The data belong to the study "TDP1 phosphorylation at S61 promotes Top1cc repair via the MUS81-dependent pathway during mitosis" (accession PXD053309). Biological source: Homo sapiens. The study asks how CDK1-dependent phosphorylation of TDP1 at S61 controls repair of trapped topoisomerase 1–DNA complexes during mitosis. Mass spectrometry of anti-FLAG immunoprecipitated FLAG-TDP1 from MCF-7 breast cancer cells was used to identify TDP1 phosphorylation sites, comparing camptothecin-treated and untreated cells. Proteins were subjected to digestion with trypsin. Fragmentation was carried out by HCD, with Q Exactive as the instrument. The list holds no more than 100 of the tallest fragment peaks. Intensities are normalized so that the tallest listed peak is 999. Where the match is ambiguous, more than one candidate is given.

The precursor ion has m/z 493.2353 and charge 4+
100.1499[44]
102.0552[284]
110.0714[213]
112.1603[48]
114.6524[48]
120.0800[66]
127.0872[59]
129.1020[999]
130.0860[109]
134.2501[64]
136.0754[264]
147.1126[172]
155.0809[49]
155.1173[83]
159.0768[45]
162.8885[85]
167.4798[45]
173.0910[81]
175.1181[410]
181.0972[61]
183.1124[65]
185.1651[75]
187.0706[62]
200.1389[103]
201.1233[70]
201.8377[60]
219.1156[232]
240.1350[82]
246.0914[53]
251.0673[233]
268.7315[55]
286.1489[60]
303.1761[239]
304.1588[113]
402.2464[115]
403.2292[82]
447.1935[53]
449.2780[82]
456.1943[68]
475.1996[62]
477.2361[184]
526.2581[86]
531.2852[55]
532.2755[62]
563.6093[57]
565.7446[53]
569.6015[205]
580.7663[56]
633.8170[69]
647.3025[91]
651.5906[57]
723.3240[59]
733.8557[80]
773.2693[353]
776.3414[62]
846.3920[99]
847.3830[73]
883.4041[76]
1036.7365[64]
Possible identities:
1. M[Oxidation]VQEAEKYKAEDEVQ[Deamidated]R (confidence 70%)
Neutral mass: 1968.912 Da
Marked peaks:
102.0552 immonium E
136.0754 immonium Y
175.1181 y1
183.1124 b2-CH4SO
219.1156 a2
286.1489 y2-H2O
304.1588 y2
403.2292 y3
477.2361 precursor-CH4SO^4+
532.2755 y4
633.8170 y10^2+
647.3025 y5
733.8557 y12^2+
776.3414 y6
847.3830 y7